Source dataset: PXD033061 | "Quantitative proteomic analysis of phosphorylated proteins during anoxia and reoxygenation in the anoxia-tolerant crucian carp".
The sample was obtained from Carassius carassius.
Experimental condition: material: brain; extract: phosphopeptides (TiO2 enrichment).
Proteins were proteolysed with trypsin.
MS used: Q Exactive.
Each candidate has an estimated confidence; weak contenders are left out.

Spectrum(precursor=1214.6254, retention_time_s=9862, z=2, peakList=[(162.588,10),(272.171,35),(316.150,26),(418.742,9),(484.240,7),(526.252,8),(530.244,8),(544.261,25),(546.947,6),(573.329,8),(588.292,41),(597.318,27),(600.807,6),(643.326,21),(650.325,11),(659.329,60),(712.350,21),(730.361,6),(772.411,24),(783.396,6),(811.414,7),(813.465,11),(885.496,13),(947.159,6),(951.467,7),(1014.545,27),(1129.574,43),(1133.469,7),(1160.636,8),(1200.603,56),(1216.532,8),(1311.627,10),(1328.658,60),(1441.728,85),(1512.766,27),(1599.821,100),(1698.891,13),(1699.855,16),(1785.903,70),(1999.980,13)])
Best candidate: SDLLDVSVSALQADELIAGC(+57.02)VPR (prob. 99%)
Modified residues: carbamidomethylation on C20
Explained intensity: 84%
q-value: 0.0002
Measured neutral mass: 2427.236 Da
Labelled peaks: 1599.821 [y15]; 1441.728 [y13]; 1785.903 [y17]; 659.329 [y6]; 1328.658 [y12]; 1200.603 [y11]; 1129.574 [y10]; 588.292 [y5]; 272.171 [y2]; 1512.766 [y14]; 1014.545 [y9]; 316.150 [b3]; 544.261 [b5]; 772.411 [y7]; 712.350 [b7-H2O]; 643.326 [b6]; 1999.980 [y19]; 1698.891 [y16]; 885.496 [y8]; 1311.627 [y12-NH3]; 526.252 [b5-H2O]; 811.414 [b8-H2O]; 600.807 [y11++]; 730.361 [b7]